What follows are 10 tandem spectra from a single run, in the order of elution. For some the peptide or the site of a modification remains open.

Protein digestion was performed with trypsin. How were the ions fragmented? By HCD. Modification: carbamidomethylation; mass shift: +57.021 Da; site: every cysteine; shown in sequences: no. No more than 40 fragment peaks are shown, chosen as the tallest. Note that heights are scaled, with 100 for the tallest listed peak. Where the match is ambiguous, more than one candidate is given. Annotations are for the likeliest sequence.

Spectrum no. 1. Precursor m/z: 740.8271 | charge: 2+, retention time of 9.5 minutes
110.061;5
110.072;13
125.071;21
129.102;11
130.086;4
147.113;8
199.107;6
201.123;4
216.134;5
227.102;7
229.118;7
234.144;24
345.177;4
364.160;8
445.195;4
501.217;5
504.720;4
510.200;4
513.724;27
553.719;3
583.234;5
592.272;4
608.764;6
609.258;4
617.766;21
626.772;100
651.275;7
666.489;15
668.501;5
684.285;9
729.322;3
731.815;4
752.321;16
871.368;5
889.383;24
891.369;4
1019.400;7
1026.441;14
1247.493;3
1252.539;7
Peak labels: none made
ID: unassigned

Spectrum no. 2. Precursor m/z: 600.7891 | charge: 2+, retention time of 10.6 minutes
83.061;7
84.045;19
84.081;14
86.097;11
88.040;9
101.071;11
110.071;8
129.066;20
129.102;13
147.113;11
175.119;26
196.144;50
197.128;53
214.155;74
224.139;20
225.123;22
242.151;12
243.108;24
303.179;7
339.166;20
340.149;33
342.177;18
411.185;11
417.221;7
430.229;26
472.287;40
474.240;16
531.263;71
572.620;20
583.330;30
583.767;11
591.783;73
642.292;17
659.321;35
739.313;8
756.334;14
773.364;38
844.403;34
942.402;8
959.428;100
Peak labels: none made
ID: no peptide assigned

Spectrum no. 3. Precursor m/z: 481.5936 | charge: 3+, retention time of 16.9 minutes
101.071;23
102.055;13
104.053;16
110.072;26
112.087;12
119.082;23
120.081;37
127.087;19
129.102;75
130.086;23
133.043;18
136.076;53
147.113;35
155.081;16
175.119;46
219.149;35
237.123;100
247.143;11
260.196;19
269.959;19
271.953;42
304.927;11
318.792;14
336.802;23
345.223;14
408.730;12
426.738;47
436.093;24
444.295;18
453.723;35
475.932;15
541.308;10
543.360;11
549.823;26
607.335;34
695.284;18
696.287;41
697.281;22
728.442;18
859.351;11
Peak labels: y1 (175.119) | y3 (345.223) | y4 (444.295) | y5 (543.360) | y7 (728.442) | y10^2+ (549.823) | y11^2+ (607.335) | y10-17^2+ (541.308) | immonium Q (101.071) | immonium R-17 (112.087)
ID: TQDVRN(+0.98)GQVVVAR
Estimated confidence: secure, 98%
Precursor mass error: -3.3 ppm

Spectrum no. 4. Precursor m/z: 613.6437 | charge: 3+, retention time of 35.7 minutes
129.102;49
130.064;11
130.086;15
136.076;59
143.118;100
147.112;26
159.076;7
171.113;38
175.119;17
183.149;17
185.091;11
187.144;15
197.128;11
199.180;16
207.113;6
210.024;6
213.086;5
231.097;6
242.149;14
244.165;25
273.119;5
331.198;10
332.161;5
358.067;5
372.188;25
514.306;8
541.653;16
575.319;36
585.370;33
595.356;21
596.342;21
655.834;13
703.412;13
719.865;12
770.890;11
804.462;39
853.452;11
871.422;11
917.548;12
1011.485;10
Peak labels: none made
ID: unknown

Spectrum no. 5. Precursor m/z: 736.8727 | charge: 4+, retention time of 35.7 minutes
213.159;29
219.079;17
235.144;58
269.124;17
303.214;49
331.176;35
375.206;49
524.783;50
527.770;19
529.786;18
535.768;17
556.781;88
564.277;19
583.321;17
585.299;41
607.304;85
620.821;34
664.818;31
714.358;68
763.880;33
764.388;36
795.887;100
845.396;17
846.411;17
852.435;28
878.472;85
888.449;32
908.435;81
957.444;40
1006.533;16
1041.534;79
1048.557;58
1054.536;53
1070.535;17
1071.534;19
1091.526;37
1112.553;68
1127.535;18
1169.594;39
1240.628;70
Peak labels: y2 (303.214) | y6 (845.396) | y9 (1112.553) | y9^2+ (556.781) | y10^2+ (607.304) | y11^2+ (664.818) | y12^2+ (714.358) | y13^2+ (795.887) | y14^2+ (852.435) | b2 (213.159) | b9 (878.472) | b10 (1041.534) | b11 (1169.594) | b11^2+ (585.299) | b12 (1240.628) | b12^2+ (620.821) | y9-64 (1048.557) | y9-64^2+ (524.783) | y13-64^2+ (763.880) | y13-64^2+ isotope (764.388)
ID: IVGIHTEGAYQAIYVDTPGLHM(+15.99)EEKR via the M+1 peak
Estimated confidence: probable, 85%
Other contenders: anything else (outside chance, 15%)
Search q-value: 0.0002

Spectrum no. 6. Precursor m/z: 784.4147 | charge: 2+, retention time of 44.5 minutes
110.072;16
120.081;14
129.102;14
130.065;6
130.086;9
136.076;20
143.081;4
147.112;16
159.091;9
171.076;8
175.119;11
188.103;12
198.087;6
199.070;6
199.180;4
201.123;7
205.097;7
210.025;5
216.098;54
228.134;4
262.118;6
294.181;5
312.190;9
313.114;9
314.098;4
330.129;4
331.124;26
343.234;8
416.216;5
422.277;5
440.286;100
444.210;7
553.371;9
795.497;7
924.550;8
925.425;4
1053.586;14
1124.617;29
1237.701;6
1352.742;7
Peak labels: none made
ID: no reliable match

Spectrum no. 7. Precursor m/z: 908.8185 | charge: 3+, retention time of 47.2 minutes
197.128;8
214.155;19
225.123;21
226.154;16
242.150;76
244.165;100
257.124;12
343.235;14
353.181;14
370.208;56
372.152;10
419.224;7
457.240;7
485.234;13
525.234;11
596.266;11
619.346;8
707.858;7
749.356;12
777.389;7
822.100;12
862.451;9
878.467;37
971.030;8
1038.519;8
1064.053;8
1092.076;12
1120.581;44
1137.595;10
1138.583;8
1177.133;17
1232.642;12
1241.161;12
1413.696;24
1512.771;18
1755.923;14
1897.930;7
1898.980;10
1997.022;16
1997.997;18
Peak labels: y2 (244.165) | y3 (343.235) | y5 (619.346) | y15 (1755.923) | y15^2+ (878.467) | y20^2+ (1092.076) | y21^2+ (1120.581) | y22^2+ (1177.133) | b2 (242.150) | y2-18 (226.154) | y23-18^2+ (1232.642) | b2-17 (225.123) | b3-18 (353.181) | a2 (214.155) | int(VP) (197.128)
ID: LQELGGGEAIPLEGREENIVFEVPK via the M+1 peak
Estimated confidence: probable, 90%
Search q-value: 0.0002

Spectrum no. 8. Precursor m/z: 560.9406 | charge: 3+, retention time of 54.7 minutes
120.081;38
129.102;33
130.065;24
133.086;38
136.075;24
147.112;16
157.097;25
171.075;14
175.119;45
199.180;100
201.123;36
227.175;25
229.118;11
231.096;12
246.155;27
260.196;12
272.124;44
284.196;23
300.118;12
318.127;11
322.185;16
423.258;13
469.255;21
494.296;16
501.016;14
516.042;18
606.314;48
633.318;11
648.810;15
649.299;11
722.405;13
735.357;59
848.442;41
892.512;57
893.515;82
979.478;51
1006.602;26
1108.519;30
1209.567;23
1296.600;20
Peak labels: y1 (175.119) | y2 (322.185) | y3 (469.255) | y4 (606.314) | y6 (848.442) | y7 (979.478) | y8 (1108.519) | y9 (1209.567) | y10 (1296.600) | y10^2+ (648.810) | b2 (157.097) | b3 (272.124) | a2 (129.102) | int(STE-18) (300.118) | int(STE) (318.127) | immonium F (120.081)
ID: VGDLSTEMVE(+14.02)HFFR
Estimated confidence: outside chance, 30%
Other contenders: anything else (favoured, 70%)

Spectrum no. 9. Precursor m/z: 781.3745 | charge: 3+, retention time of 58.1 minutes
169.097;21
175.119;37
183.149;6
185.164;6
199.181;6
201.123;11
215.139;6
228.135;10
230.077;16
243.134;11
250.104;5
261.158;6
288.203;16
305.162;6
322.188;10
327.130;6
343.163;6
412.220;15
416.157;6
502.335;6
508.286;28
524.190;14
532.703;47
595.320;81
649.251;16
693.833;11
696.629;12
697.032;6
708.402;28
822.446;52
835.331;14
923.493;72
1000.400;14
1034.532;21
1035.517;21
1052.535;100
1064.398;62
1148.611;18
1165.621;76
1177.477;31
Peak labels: none made
ID: unidentified

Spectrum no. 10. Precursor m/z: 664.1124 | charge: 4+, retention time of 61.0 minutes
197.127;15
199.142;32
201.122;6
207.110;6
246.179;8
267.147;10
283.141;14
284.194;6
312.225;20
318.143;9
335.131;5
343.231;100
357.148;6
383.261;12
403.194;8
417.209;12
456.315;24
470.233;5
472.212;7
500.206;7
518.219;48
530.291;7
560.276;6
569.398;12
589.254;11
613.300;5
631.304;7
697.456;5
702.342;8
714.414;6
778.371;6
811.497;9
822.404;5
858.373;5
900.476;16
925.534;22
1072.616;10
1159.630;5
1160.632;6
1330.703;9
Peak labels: y2 (246.179) | y3 (343.231) | y4 (456.315) | y5 (569.398) | y6 (697.456) | y7 (811.497) | y8 (925.534) | y9 (1072.616) | y10 (1159.630) | y12 (1330.703) | b2 (199.142) | b3 (312.225) | b4 (383.261) | b7 (714.414) | b9 (900.476) | b11 (1160.632) | int(PV) (197.127) | int(VIA) (284.194) | int(YGN) (335.131) | int(NNQ) (357.148) | int(APSF) (403.194) | int(NNQL) (470.233) | int(PSFAD) (518.219) | int(PSFADI) (631.304)
ID: VVIAPSFADIFYGNSFNNQLLPVK
Estimated confidence: probable, 90%
Precursor mass error: +9.5 ppm | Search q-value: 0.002